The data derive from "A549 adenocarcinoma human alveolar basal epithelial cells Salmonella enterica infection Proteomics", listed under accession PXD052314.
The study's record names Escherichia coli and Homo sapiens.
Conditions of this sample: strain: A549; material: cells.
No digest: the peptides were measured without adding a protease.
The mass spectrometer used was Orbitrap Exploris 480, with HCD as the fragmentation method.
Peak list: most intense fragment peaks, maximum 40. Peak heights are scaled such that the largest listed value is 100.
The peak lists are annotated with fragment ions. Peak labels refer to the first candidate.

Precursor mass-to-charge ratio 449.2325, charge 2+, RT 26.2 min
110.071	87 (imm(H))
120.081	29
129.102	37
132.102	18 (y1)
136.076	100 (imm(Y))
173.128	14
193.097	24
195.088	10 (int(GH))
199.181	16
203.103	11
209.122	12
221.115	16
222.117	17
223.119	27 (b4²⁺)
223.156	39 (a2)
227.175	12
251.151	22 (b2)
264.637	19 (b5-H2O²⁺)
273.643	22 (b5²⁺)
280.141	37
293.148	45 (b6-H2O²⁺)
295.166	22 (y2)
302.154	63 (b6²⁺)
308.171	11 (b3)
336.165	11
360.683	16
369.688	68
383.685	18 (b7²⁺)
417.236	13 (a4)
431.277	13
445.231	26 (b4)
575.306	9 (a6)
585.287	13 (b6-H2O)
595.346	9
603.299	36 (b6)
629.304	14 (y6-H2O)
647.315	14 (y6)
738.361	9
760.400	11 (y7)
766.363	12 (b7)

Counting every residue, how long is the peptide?
It has 8 residues.

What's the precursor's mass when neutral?
Neutral mass = 2 × (m/z − 1.00728) = 896.450 Da.

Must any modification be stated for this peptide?
Modifications to report: none.

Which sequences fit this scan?
HIGHTGYL
Reliability: 99%

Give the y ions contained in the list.
y1, y2, y6 and y7.

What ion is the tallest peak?
That peak, m/z 136.076, is imm(Y): the immonium ion of tyrosine.